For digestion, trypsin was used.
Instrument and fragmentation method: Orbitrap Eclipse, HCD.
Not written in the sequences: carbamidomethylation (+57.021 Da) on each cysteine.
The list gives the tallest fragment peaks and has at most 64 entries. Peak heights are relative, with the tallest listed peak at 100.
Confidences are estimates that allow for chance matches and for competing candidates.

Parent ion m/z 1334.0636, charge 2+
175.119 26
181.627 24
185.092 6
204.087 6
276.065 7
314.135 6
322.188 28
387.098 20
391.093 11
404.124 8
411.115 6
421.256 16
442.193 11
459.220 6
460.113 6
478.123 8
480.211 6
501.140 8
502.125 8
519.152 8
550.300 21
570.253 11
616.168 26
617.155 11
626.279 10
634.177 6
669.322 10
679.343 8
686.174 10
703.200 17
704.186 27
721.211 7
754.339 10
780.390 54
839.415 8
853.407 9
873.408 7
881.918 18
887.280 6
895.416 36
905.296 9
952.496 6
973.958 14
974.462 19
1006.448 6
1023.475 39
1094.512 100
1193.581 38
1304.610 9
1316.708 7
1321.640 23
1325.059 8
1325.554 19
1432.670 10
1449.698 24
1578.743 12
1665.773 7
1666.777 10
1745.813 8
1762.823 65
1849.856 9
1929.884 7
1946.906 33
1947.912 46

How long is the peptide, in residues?
Residue count: 23.

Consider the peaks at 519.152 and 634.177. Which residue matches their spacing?
The gap amounts to 115.025; the matching residue is aspartate (D) at residue mass 115.027.

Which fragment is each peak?
175.119 is y1 +R | 322.188 is y2 +F | 421.256 is y3 +V | 550.300 is y4 +E | 679.343 is y5 +E | 780.390 is y6 +T | 895.416 is y7 +D | 1023.475 is y8 +Q | 1094.512 is y9 +A | 1193.581 is y10 +V | 1321.640 is y11 +Q | 1449.698 is y12 +Q | 1578.743 is y13 +E | 1665.773 is y14 +S | 1762.823 is y15 +P | 881.918 is y15(2+) | 1849.856 is y16 +S | 1946.906 is y17 +P | 973.958 is y17(2+) | 404.124 is b3 +QDC | 519.152 is b4 +D | 634.177 is b5 +D | 721.211 is b6 +S | 905.296 is b8 +PS | 1006.448 is y8-NH3 | 1304.610 is y11-NH3 | 1432.670 is y12-NH3 | 1745.813 is y15-NH3 | 873.408 is y15-NH3(2+) | 1929.884 is y17-NH3 | 387.098 is b3-NH3 | 501.140 is b4-H2O | 502.125 is b4-NH3 | 616.168 is b5-H2O | 617.155 is b5-NH3 | 703.200 is b6-H2O | 704.186 is b6-NH3 | 887.280 is b8-H2O | 1325.059 is parent-H2O(2+) | 1325.554 is parent-NH3(2+) | 185.092 is internal SP | 276.065 is internal DC | 314.135 is internal PSE | 391.093 is internal DCD | 442.193 is internal PSEQ | 478.123 is internal CDDS | 570.253 is internal PSEQQ | 626.279 is internal PSPSEQ | 669.322 is internal PSEQQV | 974.462 is y17(2+) iso1 | 1666.777 is y14 iso1 | 1947.912 is y17 iso1

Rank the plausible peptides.
- QDCDDSPSPSEQQVAQDTEEVFR [0.99]